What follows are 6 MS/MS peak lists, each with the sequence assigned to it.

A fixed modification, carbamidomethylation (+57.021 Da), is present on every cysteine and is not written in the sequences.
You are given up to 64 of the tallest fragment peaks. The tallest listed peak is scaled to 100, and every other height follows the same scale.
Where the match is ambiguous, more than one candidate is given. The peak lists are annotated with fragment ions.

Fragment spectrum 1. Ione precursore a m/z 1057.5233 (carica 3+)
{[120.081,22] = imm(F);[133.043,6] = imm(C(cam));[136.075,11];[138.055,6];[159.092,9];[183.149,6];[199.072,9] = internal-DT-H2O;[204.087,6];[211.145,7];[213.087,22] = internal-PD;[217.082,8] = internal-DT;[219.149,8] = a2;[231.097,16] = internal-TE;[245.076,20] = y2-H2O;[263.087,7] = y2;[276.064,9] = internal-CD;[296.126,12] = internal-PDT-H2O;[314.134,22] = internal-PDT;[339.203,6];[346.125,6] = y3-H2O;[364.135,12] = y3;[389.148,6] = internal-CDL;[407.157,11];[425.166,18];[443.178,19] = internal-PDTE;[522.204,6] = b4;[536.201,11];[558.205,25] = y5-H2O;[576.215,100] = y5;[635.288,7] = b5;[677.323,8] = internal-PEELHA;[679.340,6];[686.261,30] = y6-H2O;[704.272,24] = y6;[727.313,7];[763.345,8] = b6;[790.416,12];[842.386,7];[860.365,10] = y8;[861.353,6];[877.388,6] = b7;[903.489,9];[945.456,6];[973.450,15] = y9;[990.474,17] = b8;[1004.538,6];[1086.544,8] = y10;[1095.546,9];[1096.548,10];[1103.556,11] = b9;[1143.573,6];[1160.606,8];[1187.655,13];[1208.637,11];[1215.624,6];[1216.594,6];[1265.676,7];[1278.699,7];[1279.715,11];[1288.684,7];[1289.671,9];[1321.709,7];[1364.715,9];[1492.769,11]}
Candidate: FVCDLQNLLGFTPEELHAILGVQPDTED
Assignment confidence: fairly confident
Chemical formula: C141H216N34O47S

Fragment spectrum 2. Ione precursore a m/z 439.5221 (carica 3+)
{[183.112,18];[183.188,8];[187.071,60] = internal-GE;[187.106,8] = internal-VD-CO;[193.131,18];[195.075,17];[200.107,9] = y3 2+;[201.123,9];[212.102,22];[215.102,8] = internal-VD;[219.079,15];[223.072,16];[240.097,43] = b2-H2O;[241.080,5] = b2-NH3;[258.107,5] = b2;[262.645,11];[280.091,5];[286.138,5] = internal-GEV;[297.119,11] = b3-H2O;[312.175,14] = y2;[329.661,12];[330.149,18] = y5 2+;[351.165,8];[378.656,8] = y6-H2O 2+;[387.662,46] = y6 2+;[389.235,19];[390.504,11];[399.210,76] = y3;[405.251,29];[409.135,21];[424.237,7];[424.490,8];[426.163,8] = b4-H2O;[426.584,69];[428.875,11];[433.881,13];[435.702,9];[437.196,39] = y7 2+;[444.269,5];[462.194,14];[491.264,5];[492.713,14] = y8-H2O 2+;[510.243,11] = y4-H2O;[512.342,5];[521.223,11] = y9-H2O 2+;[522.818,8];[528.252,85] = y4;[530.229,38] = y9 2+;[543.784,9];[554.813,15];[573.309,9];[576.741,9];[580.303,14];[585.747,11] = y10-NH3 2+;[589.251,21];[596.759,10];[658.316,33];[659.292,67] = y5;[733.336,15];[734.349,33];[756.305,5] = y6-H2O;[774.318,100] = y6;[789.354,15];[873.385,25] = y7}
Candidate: EQGEVDMESHR
Assignment confidence: confident
Chemical formula: C51H81N17O22S

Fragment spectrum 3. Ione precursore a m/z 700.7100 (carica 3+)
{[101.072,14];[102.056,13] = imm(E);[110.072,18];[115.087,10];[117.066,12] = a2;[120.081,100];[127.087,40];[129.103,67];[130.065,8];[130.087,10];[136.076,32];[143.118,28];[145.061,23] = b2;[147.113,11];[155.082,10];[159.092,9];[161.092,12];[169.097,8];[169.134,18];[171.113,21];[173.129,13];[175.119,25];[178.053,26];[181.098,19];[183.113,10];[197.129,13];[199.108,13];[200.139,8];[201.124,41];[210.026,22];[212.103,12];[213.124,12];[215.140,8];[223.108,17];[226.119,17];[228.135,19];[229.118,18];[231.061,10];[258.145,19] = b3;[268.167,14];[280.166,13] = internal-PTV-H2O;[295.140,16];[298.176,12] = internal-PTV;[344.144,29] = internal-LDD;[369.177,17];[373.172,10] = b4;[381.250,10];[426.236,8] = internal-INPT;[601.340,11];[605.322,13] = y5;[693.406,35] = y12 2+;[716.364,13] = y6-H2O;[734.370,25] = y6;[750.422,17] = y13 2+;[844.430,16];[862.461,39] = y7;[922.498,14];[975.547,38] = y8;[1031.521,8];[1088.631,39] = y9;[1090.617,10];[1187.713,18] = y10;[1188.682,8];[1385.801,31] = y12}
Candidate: SGLDDINPTVLLKERSTEL
Assignment confidence: confident
Chemical formula: C90H154N24O33

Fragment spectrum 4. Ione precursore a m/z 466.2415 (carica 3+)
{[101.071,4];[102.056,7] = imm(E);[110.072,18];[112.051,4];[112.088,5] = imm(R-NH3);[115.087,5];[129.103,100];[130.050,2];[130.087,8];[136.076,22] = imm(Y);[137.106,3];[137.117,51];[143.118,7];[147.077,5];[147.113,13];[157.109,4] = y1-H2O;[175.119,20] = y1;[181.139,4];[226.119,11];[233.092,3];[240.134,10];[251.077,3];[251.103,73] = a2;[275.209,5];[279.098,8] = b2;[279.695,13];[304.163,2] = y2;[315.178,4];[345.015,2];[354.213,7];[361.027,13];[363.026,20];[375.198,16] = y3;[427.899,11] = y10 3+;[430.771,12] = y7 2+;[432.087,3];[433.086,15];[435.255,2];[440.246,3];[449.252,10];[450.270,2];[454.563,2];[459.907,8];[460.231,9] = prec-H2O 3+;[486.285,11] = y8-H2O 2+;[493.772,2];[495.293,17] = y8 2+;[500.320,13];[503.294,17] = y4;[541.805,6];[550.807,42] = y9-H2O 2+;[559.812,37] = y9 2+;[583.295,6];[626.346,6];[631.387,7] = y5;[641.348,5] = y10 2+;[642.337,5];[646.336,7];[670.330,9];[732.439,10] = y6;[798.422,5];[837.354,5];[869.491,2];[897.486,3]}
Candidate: DYEEKTKKAER
Assignment confidence: confident
Chemical formula: C59H97N17O22

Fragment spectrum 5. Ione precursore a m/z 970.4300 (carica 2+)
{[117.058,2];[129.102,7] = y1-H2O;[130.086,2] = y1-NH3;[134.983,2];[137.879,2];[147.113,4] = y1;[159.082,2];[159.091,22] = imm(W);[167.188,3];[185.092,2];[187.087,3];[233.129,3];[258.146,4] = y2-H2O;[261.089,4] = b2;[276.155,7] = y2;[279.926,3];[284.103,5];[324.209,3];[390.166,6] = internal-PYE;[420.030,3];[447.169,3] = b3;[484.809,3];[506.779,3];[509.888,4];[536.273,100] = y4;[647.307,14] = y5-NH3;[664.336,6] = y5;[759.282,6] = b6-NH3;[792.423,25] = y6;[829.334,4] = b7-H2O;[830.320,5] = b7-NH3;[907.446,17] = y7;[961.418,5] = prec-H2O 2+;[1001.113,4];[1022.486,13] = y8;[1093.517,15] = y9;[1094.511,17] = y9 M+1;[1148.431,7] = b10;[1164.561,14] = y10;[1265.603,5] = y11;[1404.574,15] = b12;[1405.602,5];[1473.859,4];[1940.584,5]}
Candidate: EMWNNTAADDKQPYEK
Assignment confidence: confident
Chemical formula: C83H122N22O30S

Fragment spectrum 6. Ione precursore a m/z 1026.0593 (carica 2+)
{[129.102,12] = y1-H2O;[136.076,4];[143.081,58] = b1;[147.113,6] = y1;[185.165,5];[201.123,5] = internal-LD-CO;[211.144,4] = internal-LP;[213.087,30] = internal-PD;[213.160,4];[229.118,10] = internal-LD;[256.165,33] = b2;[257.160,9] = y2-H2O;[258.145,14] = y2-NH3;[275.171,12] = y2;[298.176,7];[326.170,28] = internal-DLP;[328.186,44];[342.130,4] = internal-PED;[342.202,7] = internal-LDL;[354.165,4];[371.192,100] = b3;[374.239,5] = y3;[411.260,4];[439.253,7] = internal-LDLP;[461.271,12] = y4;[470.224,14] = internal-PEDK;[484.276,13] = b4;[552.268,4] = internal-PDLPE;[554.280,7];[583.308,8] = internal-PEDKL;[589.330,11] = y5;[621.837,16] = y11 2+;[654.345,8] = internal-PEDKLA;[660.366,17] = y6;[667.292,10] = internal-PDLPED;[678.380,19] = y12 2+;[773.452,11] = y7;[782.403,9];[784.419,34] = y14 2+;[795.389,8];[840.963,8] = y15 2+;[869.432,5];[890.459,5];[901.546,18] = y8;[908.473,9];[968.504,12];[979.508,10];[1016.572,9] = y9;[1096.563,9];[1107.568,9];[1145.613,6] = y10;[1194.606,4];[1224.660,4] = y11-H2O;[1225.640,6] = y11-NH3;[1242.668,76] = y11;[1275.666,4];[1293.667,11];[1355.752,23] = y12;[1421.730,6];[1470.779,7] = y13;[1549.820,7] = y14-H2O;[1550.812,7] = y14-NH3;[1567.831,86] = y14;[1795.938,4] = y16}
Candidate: (carb)-VLDLPDLPEDKLAQSVQK
Assignment confidence: confident
Chemical formula: C90H151N23O31

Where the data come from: Sample origin: Homo sapiens. Ions fragmented via HCD.